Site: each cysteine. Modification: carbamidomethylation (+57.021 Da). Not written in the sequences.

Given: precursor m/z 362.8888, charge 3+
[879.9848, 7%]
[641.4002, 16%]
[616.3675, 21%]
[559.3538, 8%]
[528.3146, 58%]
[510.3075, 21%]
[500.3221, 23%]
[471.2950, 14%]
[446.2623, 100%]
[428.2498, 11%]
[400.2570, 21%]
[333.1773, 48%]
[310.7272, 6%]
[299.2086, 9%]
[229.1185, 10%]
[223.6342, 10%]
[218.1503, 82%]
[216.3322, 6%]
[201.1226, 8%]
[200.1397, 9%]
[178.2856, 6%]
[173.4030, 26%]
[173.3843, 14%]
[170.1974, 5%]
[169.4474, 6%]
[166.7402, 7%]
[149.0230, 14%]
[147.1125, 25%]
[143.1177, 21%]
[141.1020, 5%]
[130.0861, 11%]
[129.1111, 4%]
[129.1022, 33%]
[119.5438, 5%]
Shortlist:
#1 KLTGAGILDAK, 99%
Molecular formula: C48H87N13O15; Theoretical neutral mass: 1085.6445 Da; Mass error: +0.1 ppm; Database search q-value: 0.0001; Source protein: Elongation factor Ts (tsf, A0A0D8FVW0); Residues: 14-24; Measured neutral mass: 1085.645 Da
Explained peaks: y(1)-18 (129.1022), y(1)-17 (130.0861), y(1) (147.1125), y(2)-18 (200.1397), y(2)-17 (201.1226), y(2) (218.1503), y(4)^2 (223.6342), internal LD (229.1185), y(3) (333.1773), b(4) (400.2570), y(4)-18 (428.2498), y(4) (446.2623), b(5) (471.2950), a(6) (500.3221), b(6)-18 (510.3075), b(6) (528.3146), y(6) (616.3675), b(7) (641.4002)

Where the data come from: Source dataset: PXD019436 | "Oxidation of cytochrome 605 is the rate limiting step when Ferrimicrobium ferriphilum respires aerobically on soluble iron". The sample was prepared from Ferrimicrobium acidiphilum DSM 19497. Peptides were produced with trypsin as the protease. Data were collected with HCD fragmentation on Orbitrap Fusion.